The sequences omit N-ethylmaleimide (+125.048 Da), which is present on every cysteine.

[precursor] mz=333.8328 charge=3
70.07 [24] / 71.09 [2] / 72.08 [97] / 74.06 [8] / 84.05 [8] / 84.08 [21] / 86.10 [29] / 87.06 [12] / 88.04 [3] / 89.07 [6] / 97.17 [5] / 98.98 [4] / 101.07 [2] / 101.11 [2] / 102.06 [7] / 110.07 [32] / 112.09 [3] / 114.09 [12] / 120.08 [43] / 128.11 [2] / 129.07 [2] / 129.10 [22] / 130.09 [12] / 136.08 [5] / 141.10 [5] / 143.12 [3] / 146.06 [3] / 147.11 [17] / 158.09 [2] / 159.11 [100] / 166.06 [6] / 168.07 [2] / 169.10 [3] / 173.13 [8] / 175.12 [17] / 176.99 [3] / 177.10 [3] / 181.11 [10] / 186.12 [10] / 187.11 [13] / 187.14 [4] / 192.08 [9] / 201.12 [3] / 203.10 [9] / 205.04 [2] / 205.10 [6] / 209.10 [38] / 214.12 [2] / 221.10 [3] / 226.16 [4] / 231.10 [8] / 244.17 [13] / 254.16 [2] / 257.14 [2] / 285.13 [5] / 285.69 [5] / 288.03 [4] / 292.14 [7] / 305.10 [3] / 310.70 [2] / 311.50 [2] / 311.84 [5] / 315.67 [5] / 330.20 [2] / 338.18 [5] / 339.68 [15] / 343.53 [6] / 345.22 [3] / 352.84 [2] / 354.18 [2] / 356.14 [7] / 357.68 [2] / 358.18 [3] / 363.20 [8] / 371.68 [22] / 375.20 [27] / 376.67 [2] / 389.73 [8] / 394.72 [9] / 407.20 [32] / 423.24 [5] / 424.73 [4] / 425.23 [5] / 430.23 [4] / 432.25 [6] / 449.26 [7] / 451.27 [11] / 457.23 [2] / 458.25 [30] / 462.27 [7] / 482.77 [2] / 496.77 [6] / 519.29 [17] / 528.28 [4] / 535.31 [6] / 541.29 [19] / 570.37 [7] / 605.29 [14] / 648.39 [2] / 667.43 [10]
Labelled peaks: 70.07 immonium P, 72.08 immonium V, 110.07 immonium H, 112.09 immonium R-NH3, 158.09 y1-NH3, 159.11 a2, 169.10 b2-H2O, 175.12 y1, 187.11 b2, 339.68 y5-CH4SO++, 356.14 internal AHM[Oxidation], 371.68 y5++, 375.20 y6-CH4SO++, 407.20 y6++, 458.25 y3, 541.29 y4-CH4SO, 605.29 y4
Potential peptides:
#1 SVAHM[Oxidation]PWR (confidence 99%)
Formula: C44H66N14O11S
Theoretical neutral mass: 998.4756 Da
Precursor mass error: +0.9 ppm
Explained intensity: 44%
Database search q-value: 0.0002
Protein's organism: Drosophila melanogaster

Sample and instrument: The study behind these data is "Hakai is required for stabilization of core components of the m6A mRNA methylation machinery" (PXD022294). Sample origin: Drosophila melanogaster. Conditions of this sample: strain: S2R+; material: cells; genotype: control knockdown (lacZ dsRNA). Cleavage enzyme: trypsin. Instrument used: Q Exactive Plus. Fragmentation used: HCD.